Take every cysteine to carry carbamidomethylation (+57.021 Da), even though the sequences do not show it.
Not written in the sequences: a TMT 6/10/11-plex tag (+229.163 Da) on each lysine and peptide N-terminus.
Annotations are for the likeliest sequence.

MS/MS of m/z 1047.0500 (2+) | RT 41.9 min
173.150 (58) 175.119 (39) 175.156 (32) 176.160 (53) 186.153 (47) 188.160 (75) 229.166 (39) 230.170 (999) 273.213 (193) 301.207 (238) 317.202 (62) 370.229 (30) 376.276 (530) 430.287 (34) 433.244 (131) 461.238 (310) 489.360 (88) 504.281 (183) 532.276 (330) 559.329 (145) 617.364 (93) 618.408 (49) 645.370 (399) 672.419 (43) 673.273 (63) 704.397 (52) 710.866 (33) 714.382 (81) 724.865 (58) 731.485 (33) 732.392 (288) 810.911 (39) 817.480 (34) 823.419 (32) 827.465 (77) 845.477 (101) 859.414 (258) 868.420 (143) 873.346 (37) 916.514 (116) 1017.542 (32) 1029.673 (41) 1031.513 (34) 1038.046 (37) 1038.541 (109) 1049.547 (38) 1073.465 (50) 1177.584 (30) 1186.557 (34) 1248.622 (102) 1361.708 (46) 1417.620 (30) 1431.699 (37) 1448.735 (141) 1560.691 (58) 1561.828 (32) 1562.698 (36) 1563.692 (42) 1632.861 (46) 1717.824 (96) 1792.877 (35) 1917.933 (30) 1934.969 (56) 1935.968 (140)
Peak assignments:
- 230.170: intact tag
- 273.213: a1
- 301.207: b1
- 376.276: y1
- 433.244: a2
- 461.238: b2
- 504.281: a3
- 532.276: b3
- 704.397: a5
- 714.382: b5-18
- 724.865: b11(2+)
- 732.392: b5
- 817.480: a6
- 827.465: b6-18
- 845.477: b6
- 859.414: b14(2+)
- 916.514: b7
- 1031.513: y7-17
- 1038.046: precursor-18(2+)
- 1038.541: precursor-17(2+)
- 1177.584: y8
- 1248.622: y9
- 1361.708: y10
- 1431.699: b11-17
- 1561.828: y12
- 1632.861: y13
- 1717.824: b14
- 1792.877: y14
Top candidate: ACALSIAESCRPGDK [secure, 99%]
Modifications: only the fixed ones; Precursor mass error: +2.1 ppm; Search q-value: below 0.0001; Protein match: Succinate dehydrogenase [ubiquinone] flavoprotein subunit, mitochondrial (Sdha, Q8K2B3); Location: 466-480; Organism: Mus musculus; Residues the ladder does not order: L4-S5, E8-R11, P12-D14

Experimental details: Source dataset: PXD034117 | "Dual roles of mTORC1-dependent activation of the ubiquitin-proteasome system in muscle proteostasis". The sample material stems from Mus musculus. Conditions of this sample: material: skeletal muscle. The peptides result from digestion with trypsin. Mass spectrometer used: Q Exactive HF.